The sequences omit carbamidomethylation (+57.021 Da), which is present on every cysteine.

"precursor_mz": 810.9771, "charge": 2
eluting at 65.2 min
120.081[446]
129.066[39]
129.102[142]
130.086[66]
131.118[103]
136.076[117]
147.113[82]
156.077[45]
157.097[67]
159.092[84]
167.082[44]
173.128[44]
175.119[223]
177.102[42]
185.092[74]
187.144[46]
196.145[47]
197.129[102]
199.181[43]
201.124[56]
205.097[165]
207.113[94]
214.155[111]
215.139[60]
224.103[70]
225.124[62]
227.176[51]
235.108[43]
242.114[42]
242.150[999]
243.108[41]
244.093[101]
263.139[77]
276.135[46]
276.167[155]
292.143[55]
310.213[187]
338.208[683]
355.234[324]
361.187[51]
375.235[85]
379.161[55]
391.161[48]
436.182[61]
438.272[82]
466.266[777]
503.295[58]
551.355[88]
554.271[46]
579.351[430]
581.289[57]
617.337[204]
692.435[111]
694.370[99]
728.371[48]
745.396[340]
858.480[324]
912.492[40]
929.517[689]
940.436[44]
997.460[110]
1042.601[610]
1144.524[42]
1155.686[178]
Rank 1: [Gln->pyro-Glu]-QILQIIALQNQVTR [secure, 99%]
Formula: C72H125N21O21
Theoretical neutral mass: 1619.9359 Da
Error: +2.3 ppm
Cleavages seen: 12 of 13
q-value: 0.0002
Measured neutral mass: 1619.940 Da
Residues whose order the peaks leave open: Q1-I2
Peak labels:
  173.128 int. VT-CO
  175.119 y1
  197.129 a2
  199.181 int. IL-CO
  201.124 int. VT
  207.113 b2-H2O
  214.155 int. LQ-CO
  225.124 b2
  227.176 int. IL
  242.150 int. LQ
  243.108 int. QN
  276.167 y2
  310.213 a3
  338.208 b3
  355.234 int. ILQ
  375.235 y3
  438.272 a4
  466.266 b4
  503.295 y4
  551.355 a5
  579.351 b5
  617.337 y5
  692.435 b6
  728.371 y6-NH3
  745.396 y6
  858.480 y7
  912.492 y8-NH3
  929.517 y8
  1042.601 y9
  1155.686 y10
Probable second peptide in the scan: FGADSFGMDLGAFMR/2 at m/z 811.36, with b2 205.097, b3 276.135, b4 391.161, y5 581.289, y6 694.370, y8 940.436, y9 997.460, y10 1144.524

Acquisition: Conditions of this sample: organism: Vibrio anguillarum. The protease here was trypsin. The fragmentation method was HCD, and the measurements were made on Q Exactive.